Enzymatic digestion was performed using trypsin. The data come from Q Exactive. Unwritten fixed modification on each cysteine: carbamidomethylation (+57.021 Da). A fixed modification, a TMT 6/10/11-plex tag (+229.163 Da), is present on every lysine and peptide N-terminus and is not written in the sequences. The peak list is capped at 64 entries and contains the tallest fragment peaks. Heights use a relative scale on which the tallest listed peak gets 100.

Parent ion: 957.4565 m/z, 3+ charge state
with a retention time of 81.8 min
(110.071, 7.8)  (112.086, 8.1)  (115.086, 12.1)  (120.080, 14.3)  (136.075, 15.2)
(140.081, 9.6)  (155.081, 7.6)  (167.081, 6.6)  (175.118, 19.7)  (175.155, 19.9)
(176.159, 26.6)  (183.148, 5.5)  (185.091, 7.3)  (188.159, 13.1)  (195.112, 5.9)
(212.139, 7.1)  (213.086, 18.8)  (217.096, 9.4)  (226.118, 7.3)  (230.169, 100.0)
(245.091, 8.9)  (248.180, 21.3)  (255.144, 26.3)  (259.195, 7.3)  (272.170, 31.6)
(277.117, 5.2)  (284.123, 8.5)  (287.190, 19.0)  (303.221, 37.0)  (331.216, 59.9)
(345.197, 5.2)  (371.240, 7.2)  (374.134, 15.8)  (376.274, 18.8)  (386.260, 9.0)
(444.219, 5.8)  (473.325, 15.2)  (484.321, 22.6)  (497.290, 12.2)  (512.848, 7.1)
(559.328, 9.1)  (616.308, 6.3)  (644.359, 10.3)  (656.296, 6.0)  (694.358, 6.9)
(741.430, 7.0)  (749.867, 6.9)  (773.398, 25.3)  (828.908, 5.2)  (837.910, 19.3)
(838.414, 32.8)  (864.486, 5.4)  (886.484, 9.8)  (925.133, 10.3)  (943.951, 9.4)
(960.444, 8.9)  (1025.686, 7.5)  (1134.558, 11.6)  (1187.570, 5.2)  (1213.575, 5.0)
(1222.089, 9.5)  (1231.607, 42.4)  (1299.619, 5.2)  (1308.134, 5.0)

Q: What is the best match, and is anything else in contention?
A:
* TPS[+79.9663]FELPDASERPPTYCELVPR [95%]

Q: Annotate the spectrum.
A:
mz,ion
112.086,immonium R-NH3
120.080,immonium F
136.075,immonium Y
175.118,y1
185.091,int. PD-CO
195.112,int. PP
213.086,int. PD
230.169,cleaved tag
255.144,y2-NH3
272.170,y2
277.117,int. FE
284.123,int. PDA
303.221,a1
331.216,b1
371.240,y3
444.219,int. ASER
484.321,y4
497.290,b3-H3PO4
616.308,y10^2
644.359,b4-H3PO4
656.296,int. PDASER
694.358,y11^2
749.867,y12-H2O^2
773.398,y6
828.908,y14-H2O^2
837.910,y14^2
838.414,y14^2 M+1
886.484,b6-H3PO4
943.951,y16^2
1134.558,y9
1231.607,y10

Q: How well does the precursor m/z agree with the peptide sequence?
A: The mass error is -2.9 ppm, as the calculated m/z is 957.4593.

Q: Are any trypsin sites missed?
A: Count: 0.

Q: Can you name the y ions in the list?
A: y1, y2, y3, y4, y6, y9, y10, y11, y14 and y16.

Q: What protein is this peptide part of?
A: SH2 domain-containing protein 3A (SH2D3A, Q9BRG2), residues 216 to 237.